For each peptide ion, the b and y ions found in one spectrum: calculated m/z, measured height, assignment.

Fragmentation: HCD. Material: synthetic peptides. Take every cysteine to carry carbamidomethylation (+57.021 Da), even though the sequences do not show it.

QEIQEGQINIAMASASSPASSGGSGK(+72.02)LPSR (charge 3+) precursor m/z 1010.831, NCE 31
175.119 61 y1
258.108 17 b2
262.151 1 y2
359.204 100 y3
371.193 23 b3
465.754 2 y9^2+
472.288 32 y4
499.251 19 b4
509.270 3 y10^2+
588.304 2 y12^2+
628.294 8 b5
636.831 48 y13^2+
672.404 2 y5
680.347 6 y14^2+
729.425 20 y6
813.374 19 b7
816.457 20 y7
873.479 15 y8
926.458 7 b8
930.500 25 y9
1040.501 23 b9
1104.564 47 y11
1153.585 3 b10
1175.601 1 y12
1224.622 16 b11
1266.622 14 y26^2+
1272.654 89 y13
1330.651 2 y27^2+
1336.645 3 b27^2+
1355.662 1 b12
1359.686 15 y14
1426.699 1 b13
1428.688 3 b29^2+
1446.718 14 y15
1604.787 3 y17
1675.825 8 y18
1806.865 1 y19

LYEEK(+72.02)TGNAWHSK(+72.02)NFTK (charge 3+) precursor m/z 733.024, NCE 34
147.113 60 y1
248.160 40 y2
277.155 79 b2
395.229 24 y3
406.197 13 b3
467.243 16 y7^2+
509.272 25 y4
535.240 6 b4
560.283 7 y8^2+
595.801 13 y9^2+
652.823 8 y10^2+
681.333 45 y11^2+
709.388 22 y5
731.857 60 y12^2+
796.420 88 y6
831.915 38 y13^2+
896.437 27 y14^2+
933.479 100 y7
960.958 36 y15^2+
1042.490 14 y16^2+
1119.558 57 y8
1190.595 24 y9
1304.638 13 y10
1361.660 44 y11
1462.707 36 y12

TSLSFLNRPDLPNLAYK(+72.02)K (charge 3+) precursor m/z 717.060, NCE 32
147.113 56 y1
189.087 6 b2
302.171 63 b3
389.203 25 b4
509.800 1 y8^2+
536.271 1 b5
567.314 2 y9^2+
622.835 4 b11^2+
649.356 1 b6
728.383 2 b13^2+
820.444 1 b15^2+
880.988 21 y14^2+
924.504 100 y15^2+
1016.552 1 b9
1131.579 8 b10
1244.663 6 b11
1639.880 3 b15

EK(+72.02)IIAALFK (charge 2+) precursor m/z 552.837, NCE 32
147.113 29 y1
294.181 33 y2
330.166 17 b2
331.715 3 y6^2+
407.265 29 y3
443.250 14 b3
478.302 6 y4
549.340 38 y5
627.371 6 b5
662.424 87 y6
775.508 100 y7

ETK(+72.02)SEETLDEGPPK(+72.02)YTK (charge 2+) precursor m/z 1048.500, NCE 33
147.113 18 y1
231.098 14 b2
248.160 11 y2
411.224 25 y3
431.214 8 b3
708.393 25 y5
805.445 100 y6
862.467 80 y7
991.509 34 y8
1106.536 45 y9
1219.620 24 y10
1320.668 29 y11
1449.711 18 y12
1578.753 8 y13
1665.785 11 y14

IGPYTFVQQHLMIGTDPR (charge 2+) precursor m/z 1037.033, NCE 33
175.119 10 y1
272.172 100 y2
545.268 3 y5
658.352 2 y6
778.413 2 b7
789.392 5 y7
902.476 4 y8
951.980 2 y16^2+
1039.535 4 y9
1167.594 6 y10
1171.589 5 b10
1284.674 5 b11
1295.652 8 y11
1394.721 5 y12
1415.714 4 b12
1528.798 4 b13
1541.789 3 y13
1642.837 3 y14
1801.894 5 b16

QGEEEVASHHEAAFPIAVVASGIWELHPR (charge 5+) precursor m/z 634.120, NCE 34
175.119 71 y1
272.172 85 y2
409.231 27 y3
419.222 31 y6^2+
583.309 53 y10^2+
651.357 34 y5
688.297 61 b13^2+
717.896 37 y13^2+
761.831 82 b14^2+
837.437 100 y6
839.412 24 b24^3+
902.418 30 b17^2+
950.521 23 y7
951.487 29 y26^3+
1094.574 27 y9
1165.611 24 y10

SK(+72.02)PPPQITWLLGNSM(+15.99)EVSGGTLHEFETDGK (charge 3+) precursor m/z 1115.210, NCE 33
147.113 72 y1
204.134 44 y2
288.155 81 b2
825.362 39 y7
962.421 36 y8
1290.596 79 y12
1377.628 100 y13

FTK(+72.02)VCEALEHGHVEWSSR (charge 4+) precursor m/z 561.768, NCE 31
175.119 90 y1
225.123 4 b3^2+
249.123 100 b2
349.183 20 y3
365.509 4 y9^3+
446.218 12 y11^3+
449.239 45 b3
450.720 8 y7^2+
469.897 11 y12^3+
479.230 45 y8^2+
535.262 53 y4
547.760 86 y9^2+
548.308 36 b4
599.278 7 y15^3+
612.281 23 y10^2+
664.305 78 y5
668.823 47 y11^2+
672.816 6 b11^2+
704.342 78 y12^2+
763.373 62 y6
768.863 35 y13^2+
790.880 3 b13^2+
900.432 18 y7
957.454 52 y8
1094.513 16 y9

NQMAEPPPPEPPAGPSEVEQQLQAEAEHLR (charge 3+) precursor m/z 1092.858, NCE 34
175.119 20 y1
243.109 78 b2
288.203 6 y2
374.149 46 b3
425.262 12 y3
445.186 24 b4
574.229 14 b5
625.342 11 y5
754.384 4 y6
825.421 17 y7
840.421 9 y14^2+
953.480 22 y8
1045.019 5 y19^2+
1066.564 18 y9
1194.623 14 y10
1206.593 13 y22^2+
1255.120 100 y23^2+
1303.646 44 y24^2+
1322.681 11 y11
1352.172 73 y25^2+
1451.724 6 y12
1550.792 4 y13

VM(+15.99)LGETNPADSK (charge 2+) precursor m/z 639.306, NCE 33
147.113 5 y1
234.145 22 y2
247.111 74 b2
349.172 11 y3
360.195 11 b3
417.217 3 b4
420.209 2 y4
516.254 1 y10^2+
517.262 69 y5
546.259 1 b5
589.772 3 y11^2+
631.305 12 y6
732.352 24 y7
761.350 2 b7
861.395 12 y8
918.416 83 y9
1031.500 100 y10
1178.536 3 y11